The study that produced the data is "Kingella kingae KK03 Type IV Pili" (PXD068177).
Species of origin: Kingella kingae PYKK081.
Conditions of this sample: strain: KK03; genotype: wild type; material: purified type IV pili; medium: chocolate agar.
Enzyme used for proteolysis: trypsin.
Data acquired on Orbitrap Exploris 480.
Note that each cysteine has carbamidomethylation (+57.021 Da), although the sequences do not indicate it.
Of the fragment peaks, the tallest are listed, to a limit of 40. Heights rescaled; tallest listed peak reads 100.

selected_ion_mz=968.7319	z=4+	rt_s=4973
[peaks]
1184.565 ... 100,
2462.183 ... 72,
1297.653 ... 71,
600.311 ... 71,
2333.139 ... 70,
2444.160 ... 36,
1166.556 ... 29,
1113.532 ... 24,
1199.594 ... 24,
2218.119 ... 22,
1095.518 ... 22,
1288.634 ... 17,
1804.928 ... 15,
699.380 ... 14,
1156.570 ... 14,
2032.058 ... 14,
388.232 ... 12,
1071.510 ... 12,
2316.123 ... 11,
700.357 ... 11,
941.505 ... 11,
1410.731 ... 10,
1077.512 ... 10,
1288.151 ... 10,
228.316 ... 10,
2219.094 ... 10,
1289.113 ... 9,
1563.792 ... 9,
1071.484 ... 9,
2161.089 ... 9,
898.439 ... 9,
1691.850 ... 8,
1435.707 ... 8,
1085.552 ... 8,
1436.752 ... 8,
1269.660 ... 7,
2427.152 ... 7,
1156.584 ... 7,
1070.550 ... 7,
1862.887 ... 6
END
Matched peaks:
ion	m/z
y3 +NVR	388.232
y5 +PD	600.311
y6 +V	699.380
y8 +EI	941.505
y9 +E	1070.550
y10 +E	1199.594
y12 +HV	1435.707
y13 +Q	1563.792
y14 +Q	1691.850
y15 +L	1804.928
y17 +NL	2032.058
y18 +E	2161.089
y19 +G	2218.119
y20 +D	2333.139
y21 +E	2462.183
y22++ +I	1288.151
b8	898.439
b11 +ASG	1113.532
b12 +A	1184.565
b13 +L	1297.653
b14 +I	1410.731
y20-NH3	2316.123
y21-H2O	2444.160
b11-H2O	1095.518
b12-H2O	1166.556
a12	1156.570
a13	1269.660
Best hit: ISDNRNPTASGALIEDGENLLQQHVEEEIVPDNVR
Conf.: firm
PTMs: none
Chemical formula: C162H263N49O61
Monoisotopic mass: 3870.8984 Da
Matched intensity: 85%
Backbone bonds with an ion: 19 of 34
Observed mass: 3870.898 Da
Order taken from the database: I1-T8, A9-G11, N19-L20, H24-V25, E28-I29, P31-D32, N33-R35